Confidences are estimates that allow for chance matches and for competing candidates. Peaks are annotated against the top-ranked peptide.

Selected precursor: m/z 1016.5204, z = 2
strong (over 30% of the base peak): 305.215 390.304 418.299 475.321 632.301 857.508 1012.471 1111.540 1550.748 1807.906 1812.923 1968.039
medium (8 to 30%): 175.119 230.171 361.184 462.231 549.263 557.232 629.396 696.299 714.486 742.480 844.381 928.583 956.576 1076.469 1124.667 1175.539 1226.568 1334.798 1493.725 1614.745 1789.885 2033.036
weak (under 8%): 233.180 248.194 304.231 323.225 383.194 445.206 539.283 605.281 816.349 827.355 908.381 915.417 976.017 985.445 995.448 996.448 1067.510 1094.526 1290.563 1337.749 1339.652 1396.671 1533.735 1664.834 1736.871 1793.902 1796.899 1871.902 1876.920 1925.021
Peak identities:
- 175.119: y1
- 361.184: y3
- 462.231: y4
- 549.263: y5
- 696.299: y6
- 908.381: y8
- 1076.469: y10
- 1175.539: y11
- 1290.563: y12
- 1614.745: y16
- 418.299: b1
- 475.321: b2
- 629.396: b4
- 742.480: b5
- 857.508: b6
- 956.576: b7
- 1124.667: b9
- 445.206: y4-NH3
- 632.301: y6-CH4SO
- 844.381: y8-CH4SO
- 915.417: y9-CH4SO
- 1012.471: y10-CH4SO
- 1111.540: y11-CH4SO
- 1226.568: y12-CH4SO
- 1339.652: y13-CH4SO
- 1396.671: y14-CH4SO
- 1493.725: y15-CH4SO
- 1550.748: y16-CH4SO
- 390.304: a1
- 714.486: a5
- 928.583: a7
- 383.194: internal PGID
- 305.215: cleaved tag
Possible peptides:
1. (tmtpro)-IGPGIDVPAPDM(ox)STGER [very high]
Modifications: a TMTpro tag on the N-terminus and oxidation on M12 | Monoisotopic mass: 2031.0267 Da | Intensity explained: 69% | Cleavages seen: 12 of 16 | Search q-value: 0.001 | Source protein: Glutamate dehydrogenase 1, mitochondrial (GLUD1, P00367) | Organism: Homo sapiens

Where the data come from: Derived from Homo sapiens. Heart tissue reduced/alkylated (TCEP, chloroacetamide), SP3 Lys-C/trypsin digestion, TiO2 then Fe-NTA phosphopeptide enrichment, TMTpro labelling, high-pH reversed-phase fractionation into 12 fractions, nanoLC C18 on Q Exactive HF-X, DDA top15 HCD. The digest was prepared with trypsin. Analysis was carried out on Q Exactive HF-X. Charge deconvolution was applied to those fragments whose charge was readable.